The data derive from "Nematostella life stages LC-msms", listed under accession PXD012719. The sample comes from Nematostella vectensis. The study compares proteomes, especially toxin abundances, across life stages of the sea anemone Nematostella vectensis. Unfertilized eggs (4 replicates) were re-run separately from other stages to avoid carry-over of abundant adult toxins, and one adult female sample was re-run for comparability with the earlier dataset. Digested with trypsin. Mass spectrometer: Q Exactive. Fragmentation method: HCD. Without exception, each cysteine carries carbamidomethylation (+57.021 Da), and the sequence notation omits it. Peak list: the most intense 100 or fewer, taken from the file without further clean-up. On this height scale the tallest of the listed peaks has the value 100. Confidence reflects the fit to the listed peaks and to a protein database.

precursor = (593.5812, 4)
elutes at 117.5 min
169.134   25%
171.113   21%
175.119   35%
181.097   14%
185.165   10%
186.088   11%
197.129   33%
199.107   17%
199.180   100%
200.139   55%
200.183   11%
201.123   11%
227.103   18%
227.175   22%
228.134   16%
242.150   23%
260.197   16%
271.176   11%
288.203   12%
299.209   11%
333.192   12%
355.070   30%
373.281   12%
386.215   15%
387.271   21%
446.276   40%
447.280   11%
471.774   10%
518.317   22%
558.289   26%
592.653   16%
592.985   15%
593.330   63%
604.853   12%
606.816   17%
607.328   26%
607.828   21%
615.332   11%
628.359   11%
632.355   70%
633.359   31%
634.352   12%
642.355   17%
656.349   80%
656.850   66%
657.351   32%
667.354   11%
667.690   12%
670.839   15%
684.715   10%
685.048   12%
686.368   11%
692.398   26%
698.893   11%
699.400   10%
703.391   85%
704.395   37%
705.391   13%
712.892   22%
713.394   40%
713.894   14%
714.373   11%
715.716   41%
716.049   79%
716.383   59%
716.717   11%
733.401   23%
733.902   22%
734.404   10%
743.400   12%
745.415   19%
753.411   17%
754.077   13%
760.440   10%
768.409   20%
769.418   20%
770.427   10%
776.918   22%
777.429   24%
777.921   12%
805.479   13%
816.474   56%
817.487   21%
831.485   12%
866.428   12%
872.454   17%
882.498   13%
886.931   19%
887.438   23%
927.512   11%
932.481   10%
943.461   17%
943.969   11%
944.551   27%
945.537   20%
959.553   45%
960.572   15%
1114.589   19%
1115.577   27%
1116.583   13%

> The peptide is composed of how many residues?
Its length is 22 residues.

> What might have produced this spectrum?
LIGAQGKDVLYVGDHIFGDILK
Match confidence: 99%

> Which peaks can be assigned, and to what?
y2+ 260.20 | y3+ 373.28 | y6+ 692.40 | y7+ 805.48 | y8++ 471.77 | y10+ 1114.59 | y11++ 607.33 | y13++ 745.42 | y20+++ 715.72 | y21+++ 753.41 | b2+ 227.18 | b9+ 882.50 | a2+ 199.18 | a2+ M+1 200.18 | y11++ M+1 607.83 | y20+++ M+1 716.05 | y20+++ M+2 716.38 | y20+++ M+3 716.72